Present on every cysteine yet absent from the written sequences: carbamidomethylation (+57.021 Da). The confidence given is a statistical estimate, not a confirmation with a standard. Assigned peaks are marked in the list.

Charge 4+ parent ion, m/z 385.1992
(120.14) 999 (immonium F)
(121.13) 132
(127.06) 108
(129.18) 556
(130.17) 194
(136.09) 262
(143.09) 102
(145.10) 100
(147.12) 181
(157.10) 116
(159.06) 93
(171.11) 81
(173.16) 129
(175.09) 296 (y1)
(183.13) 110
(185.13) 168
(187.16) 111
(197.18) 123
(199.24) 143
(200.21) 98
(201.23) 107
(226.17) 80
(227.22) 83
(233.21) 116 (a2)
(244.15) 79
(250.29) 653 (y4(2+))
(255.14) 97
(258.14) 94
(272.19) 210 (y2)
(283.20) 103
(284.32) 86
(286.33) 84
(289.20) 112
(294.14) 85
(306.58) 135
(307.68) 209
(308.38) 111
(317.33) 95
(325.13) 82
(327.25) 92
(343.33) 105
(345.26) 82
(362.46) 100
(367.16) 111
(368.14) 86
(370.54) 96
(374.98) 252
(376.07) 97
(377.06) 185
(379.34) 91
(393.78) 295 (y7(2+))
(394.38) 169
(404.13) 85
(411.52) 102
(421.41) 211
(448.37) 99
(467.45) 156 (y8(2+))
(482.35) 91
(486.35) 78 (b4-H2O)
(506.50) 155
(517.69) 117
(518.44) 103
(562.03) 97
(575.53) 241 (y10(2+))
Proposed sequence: FIKDTFGDDARPR
Conf.: secure, 99%
Theoretical neutral mass: 1536.7685 Da
Precursor error: -0.5 ppm
Explained intensity: 30%
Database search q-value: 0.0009
Neutral mass: 1536.768 Da

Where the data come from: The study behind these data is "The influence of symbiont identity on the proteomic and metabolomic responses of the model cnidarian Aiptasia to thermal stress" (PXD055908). The biological source of the sample is Exaiptasia diaphana. The sample: material: host tissue fraction (symbionts removed). Digestion: trypsin. Recorded with HCD fragmentation (instrument: Orbitrap Fusion Lumos). Low-resolution MS/MS; allow 0.5 m/z on fragment masses.